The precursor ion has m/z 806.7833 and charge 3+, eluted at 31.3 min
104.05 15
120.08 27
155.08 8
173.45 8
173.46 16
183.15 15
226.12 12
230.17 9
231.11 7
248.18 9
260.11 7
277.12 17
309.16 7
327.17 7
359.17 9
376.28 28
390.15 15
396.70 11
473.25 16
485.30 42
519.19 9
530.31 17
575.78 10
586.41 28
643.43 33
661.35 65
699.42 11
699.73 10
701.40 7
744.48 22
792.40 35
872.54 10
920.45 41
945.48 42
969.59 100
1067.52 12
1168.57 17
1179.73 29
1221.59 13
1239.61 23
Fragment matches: 104.05 [imm(M)], 120.08 [imm(F)], 155.08 [int PG], 226.12 [int PGA], 230.17 [whole tag], 260.11 [int MQ], 327.17 [int PGAT], 376.28 [y1+], 485.30 [y8++], 530.31 [b4+], 586.41 [y3+], 643.43 [y4+], 661.35 [b5+], 744.48 [y5+], 792.40 [b6+], 872.54 [y7+], 920.45 [b7+], 969.59 [y8+], 1067.52 [b8+], 1168.57 [b9+], 1179.73 [y10+], 1221.59 [b10-H2O+], 1239.61 [b10+]
First choice: [+229.1629]-TAGAMMQFTAPIPGATGPIK[+229.1629] [firm, 99%]
Molecular formula: C103[13C]8H182N24[15N]2O29S2; Mass error: +2.7 ppm; Intensity explained: 73%; Bond coverage: 13 of 19; Organism: Homo sapiens

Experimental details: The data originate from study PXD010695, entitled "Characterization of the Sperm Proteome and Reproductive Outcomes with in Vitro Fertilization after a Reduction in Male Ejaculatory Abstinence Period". Taxonomy: Homo sapiens. The sample: material: sperm from semen; clinical group: normal. Proteolytic enzyme: trypsin. MS instrument: Orbitrap Fusion | fragmentation: HCD.